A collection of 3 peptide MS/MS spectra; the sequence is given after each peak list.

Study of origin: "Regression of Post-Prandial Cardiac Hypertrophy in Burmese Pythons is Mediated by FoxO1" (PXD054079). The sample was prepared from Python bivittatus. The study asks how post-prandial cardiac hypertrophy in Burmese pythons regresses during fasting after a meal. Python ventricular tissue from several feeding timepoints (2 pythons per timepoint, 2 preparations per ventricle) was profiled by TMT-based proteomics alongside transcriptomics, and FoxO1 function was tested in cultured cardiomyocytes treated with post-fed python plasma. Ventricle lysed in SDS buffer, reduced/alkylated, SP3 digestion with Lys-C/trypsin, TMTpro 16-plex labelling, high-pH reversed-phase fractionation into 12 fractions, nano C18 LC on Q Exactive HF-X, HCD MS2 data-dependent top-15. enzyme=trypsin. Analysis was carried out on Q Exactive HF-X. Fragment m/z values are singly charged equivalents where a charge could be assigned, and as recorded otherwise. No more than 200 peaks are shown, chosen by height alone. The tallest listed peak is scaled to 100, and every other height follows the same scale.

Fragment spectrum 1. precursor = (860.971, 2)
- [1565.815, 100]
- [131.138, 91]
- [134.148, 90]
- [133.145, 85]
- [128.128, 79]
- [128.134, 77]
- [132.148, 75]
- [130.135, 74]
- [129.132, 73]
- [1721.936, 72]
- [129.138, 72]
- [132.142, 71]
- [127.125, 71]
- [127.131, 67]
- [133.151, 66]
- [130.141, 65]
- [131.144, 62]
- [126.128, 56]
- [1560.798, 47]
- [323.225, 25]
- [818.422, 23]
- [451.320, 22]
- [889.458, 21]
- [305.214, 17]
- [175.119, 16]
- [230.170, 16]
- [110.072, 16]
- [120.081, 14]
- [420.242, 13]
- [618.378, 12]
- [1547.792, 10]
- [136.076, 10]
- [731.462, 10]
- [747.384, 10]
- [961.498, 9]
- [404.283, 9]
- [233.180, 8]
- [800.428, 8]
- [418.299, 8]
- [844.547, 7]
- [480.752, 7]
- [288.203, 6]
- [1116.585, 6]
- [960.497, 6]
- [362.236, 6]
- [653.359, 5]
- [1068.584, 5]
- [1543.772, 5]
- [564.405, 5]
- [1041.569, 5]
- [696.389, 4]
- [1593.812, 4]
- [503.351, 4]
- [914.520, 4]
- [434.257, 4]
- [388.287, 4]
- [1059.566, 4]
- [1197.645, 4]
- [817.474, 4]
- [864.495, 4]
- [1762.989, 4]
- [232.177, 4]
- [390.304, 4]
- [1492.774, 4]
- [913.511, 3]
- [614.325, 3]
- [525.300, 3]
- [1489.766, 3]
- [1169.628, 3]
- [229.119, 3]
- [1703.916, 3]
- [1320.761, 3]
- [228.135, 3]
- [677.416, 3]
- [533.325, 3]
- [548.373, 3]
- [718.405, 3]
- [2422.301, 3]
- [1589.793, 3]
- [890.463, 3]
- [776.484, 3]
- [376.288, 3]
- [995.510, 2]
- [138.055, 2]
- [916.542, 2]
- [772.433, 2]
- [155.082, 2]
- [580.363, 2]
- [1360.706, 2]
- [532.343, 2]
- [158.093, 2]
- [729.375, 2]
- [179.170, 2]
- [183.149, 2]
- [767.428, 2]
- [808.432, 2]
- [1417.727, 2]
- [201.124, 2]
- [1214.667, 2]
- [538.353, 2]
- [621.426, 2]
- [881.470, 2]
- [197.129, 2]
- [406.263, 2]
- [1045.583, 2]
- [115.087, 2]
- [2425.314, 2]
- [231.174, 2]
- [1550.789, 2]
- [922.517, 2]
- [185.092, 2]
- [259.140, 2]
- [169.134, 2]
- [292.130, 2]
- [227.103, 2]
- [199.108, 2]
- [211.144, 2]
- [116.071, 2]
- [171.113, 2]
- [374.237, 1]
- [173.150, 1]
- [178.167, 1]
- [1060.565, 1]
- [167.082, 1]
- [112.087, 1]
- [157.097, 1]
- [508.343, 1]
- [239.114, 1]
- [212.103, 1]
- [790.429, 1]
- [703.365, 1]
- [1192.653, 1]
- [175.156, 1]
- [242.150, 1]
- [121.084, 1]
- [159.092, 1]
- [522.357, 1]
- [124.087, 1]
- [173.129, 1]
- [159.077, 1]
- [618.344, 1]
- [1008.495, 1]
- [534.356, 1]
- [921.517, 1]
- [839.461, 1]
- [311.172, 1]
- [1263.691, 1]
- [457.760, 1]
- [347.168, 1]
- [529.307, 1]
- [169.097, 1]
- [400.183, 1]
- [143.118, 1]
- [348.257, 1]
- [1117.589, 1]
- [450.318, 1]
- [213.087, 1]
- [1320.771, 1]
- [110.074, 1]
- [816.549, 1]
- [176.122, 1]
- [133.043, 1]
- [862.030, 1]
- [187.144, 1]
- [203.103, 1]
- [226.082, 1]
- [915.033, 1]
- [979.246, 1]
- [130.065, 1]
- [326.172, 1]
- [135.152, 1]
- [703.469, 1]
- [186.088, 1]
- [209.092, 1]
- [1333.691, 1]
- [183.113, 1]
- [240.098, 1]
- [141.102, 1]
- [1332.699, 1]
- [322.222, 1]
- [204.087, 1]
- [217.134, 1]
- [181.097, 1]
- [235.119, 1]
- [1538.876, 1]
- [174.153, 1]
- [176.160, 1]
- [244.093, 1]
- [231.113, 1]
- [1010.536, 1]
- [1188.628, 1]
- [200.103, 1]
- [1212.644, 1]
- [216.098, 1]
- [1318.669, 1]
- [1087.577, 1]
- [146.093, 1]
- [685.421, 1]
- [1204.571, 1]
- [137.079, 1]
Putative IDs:
- [TMTpro]-GYQFLQQYLTR | fairly high
Explained peaks:
  131.14 reporter
  134.15 reporter
  133.15 reporter
  128.13 reporter
  128.13 reporter
  132.15 reporter
  130.14 reporter
  129.13 reporter
  129.14 reporter
  132.14 reporter
  127.13 reporter
  127.13 reporter
  133.15 reporter
  130.14 reporter
  131.14 reporter
  126.13 reporter
  305.21 cleaved tag
  175.12 y(1)
  120.08 imm F
  136.08 imm Y
  800.43 b(4)
  362.24 b(1)
  653.36 b(3)
  1068.58 y(8)
  1041.57 b(6)
  913.51 b(5)
  525.30 b(2)
  1169.63 b(7)
  772.43 a(4)
  158.09 y(1)-NH3
  808.43 y(6)
  259.14 y(2)-NH3
  112.09 imm R-NH3
  790.43 y(6)-H2O
  121.08 imm F iso1
  921.52 y(7)
  176.12 y(1) iso1
  135.15 reporter
  1332.70 b(8)
  137.08 imm Y iso1

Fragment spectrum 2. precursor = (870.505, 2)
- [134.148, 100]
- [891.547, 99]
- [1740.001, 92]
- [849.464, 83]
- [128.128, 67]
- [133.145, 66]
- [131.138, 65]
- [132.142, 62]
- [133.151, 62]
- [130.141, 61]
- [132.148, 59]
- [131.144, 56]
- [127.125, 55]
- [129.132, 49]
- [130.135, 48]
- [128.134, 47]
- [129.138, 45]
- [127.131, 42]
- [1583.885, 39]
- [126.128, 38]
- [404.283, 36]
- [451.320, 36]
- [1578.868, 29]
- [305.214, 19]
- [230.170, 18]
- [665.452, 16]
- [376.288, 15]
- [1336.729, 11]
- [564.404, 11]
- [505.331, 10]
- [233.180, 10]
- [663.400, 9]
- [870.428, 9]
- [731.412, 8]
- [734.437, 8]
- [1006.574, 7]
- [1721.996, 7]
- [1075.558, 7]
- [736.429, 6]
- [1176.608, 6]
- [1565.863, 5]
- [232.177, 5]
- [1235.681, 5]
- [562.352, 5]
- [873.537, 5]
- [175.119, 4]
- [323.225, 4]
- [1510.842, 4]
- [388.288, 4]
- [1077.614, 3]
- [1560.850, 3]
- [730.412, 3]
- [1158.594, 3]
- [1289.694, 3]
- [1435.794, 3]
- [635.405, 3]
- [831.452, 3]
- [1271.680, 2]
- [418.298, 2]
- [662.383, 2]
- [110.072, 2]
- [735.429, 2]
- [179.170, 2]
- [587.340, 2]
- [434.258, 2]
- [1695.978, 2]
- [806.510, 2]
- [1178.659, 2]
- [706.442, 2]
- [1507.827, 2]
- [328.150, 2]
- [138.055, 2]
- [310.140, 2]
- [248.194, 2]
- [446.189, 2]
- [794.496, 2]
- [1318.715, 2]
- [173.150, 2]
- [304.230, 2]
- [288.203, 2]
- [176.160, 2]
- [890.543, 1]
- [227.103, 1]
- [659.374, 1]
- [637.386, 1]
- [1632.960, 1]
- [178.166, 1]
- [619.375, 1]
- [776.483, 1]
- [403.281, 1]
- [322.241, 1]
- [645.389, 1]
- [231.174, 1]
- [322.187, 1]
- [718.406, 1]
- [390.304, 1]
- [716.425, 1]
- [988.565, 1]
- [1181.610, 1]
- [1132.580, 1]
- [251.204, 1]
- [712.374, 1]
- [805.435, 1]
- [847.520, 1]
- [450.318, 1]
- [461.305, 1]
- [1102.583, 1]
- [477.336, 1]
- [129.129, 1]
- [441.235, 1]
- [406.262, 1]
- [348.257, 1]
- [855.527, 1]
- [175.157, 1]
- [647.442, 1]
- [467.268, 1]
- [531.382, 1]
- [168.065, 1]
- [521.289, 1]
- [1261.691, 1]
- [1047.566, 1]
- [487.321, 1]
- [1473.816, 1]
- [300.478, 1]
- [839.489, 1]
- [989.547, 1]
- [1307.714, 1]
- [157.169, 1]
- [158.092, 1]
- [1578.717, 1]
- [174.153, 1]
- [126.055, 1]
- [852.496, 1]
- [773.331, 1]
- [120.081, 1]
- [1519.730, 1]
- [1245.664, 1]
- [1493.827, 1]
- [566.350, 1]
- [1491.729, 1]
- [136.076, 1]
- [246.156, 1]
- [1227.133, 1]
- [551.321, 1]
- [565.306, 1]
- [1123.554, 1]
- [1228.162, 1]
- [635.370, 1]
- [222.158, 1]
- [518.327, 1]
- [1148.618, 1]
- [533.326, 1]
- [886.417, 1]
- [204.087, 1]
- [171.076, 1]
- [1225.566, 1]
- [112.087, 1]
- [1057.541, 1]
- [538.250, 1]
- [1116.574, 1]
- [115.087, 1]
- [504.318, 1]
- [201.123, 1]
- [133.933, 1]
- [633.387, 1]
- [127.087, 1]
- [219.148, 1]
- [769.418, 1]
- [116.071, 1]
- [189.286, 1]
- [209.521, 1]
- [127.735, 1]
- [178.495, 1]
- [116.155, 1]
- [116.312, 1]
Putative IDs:
- [TMTpro]-VTGTADPETLK[TMTpro] | high
Explained peaks:
  134.15 reporter
  891.55 y(5)
  1740.00 prec
  849.46 b(6)
  128.13 reporter
  133.15 reporter
  131.14 reporter
  132.14 reporter
  133.15 reporter
  130.14 reporter
  132.15 reporter
  131.14 reporter
  127.13 reporter
  129.13 reporter
  130.14 reporter
  128.13 reporter
  129.14 reporter
  127.13 reporter
  126.13 reporter
  404.28 b(1)
  451.32 y(1)
  305.21 cleaved tag
  665.45 y(3)
  376.29 a(1)
  1336.73 y(10)
  564.40 y(2)
  505.33 b(2)
  663.40 b(4)
  734.44 b(5)
  1006.57 y(6)
  1075.56 b(8)
  1176.61 b(9)
  1235.68 y(9)
  562.35 b(3)
  873.54 y(5)-H2O
  1077.61 y(7)
  1158.59 b(9)-H2O
  1289.69 b(10)
  635.41 a(4)
  831.45 b(6)-H2O
  1271.68 b(10)-H2O
  1178.66 y(8)
  706.44 a(5)
  328.15 internal PET
  310.14 internal PET-H2O
  794.50 y(4)
  1318.72 y(10)-H2O
  227.10 internal PE
  776.48 y(4)-H2O
  645.39 b(4)-H2O
  716.43 b(5)-H2O
  988.57 y(6)-H2O
  477.34 a(2)
  129.13 reporter
  441.24 internal PETL
  647.44 y(3)-H2O
  1261.69 a(10)
  1047.57 a(8)
  487.32 b(2)-H2O
  989.55 y(6)-NH3
  1148.62 a(9)
  1057.54 b(8)-H2O

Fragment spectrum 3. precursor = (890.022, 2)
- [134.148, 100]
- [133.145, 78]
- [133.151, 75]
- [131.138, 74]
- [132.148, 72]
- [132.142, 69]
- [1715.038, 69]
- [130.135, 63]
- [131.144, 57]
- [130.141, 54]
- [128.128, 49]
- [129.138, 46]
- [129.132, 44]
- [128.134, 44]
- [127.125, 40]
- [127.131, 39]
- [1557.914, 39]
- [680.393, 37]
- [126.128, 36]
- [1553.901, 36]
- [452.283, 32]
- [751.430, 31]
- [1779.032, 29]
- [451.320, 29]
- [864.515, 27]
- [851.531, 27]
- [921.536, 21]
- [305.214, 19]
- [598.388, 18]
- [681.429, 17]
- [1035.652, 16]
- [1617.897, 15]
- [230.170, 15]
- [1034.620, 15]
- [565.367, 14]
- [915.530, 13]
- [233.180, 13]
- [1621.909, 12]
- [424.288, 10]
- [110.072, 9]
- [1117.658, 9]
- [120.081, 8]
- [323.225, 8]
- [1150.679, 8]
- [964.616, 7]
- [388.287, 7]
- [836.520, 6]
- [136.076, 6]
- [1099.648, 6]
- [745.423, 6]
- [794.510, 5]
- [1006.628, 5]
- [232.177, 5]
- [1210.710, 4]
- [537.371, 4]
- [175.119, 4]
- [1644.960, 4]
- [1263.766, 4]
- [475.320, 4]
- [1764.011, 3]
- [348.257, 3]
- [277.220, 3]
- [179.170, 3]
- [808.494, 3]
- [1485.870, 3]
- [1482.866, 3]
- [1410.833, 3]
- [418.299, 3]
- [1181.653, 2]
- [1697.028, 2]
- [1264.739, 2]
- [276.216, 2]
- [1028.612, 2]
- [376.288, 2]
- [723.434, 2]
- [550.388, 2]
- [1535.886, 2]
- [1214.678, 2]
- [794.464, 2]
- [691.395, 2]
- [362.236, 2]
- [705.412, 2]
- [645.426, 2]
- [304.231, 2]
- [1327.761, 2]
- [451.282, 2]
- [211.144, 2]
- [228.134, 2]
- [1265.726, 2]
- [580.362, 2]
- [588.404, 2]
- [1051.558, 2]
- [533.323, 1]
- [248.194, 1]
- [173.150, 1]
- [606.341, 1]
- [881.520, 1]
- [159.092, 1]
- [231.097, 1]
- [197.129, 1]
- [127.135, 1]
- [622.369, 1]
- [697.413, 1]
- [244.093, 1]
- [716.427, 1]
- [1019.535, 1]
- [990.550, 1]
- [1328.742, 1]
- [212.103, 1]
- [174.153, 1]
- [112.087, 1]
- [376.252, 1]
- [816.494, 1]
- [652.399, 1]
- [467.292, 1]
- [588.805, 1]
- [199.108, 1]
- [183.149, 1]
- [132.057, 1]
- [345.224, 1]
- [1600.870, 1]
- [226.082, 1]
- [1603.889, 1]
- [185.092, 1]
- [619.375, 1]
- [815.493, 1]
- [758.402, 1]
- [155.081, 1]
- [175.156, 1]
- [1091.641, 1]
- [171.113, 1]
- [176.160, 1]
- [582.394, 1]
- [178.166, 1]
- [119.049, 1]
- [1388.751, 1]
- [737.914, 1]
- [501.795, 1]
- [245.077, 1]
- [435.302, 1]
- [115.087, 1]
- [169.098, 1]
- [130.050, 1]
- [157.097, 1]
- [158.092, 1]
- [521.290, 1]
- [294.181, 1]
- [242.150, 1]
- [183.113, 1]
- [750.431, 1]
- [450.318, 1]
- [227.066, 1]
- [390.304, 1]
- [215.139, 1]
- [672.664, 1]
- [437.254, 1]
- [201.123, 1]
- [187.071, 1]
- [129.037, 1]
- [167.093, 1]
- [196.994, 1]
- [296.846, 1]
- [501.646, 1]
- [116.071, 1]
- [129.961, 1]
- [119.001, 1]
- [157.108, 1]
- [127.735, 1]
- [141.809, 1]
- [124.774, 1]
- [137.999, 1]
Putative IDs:
- [TMTpro]-FIDAIGLM[Oxidation]FK[TMTpro] | high
Explained peaks:
  134.15 reporter
  133.15 reporter
  133.15 reporter
  131.14 reporter
  132.15 reporter
  132.14 reporter
  130.14 reporter
  131.14 reporter
  130.14 reporter
  128.13 reporter
  129.14 reporter
  129.13 reporter
  128.13 reporter
  127.13 reporter
  127.13 reporter
  680.39 b(3)
  126.13 reporter
  452.28 b(1)
  751.43 b(4)
  1779.03 prec
  451.32 y(1)
  864.52 b(5)
  851.53 y(5)-CH4SO
  921.54 b(6)
  305.21 cleaved tag
  598.39 y(2)
  681.43 y(3)-CH4SO
  1035.65 y(7)-CH4SO
  1034.62 b(7)
  565.37 b(2)
  915.53 y(5)
  424.29 a(1)
  1117.66 b(8)-CH4SO
  120.08 imm F
  1150.68 y(8)-CH4SO
  964.62 y(6)-CH4SO
  836.52 a(5)
  1099.65 y(7)
  745.42 y(3)
  794.51 y(4)-CH4SO
  1006.63 a(7)
  537.37 a(2)
  1263.77 y(9)-CH4SO
  1181.65 b(8)
  1028.61 y(6)
  723.43 a(4)
  1214.68 y(8)
  1327.76 y(9)
  127.14 reporter
  652.40 a(3)
  242.15 internal AIG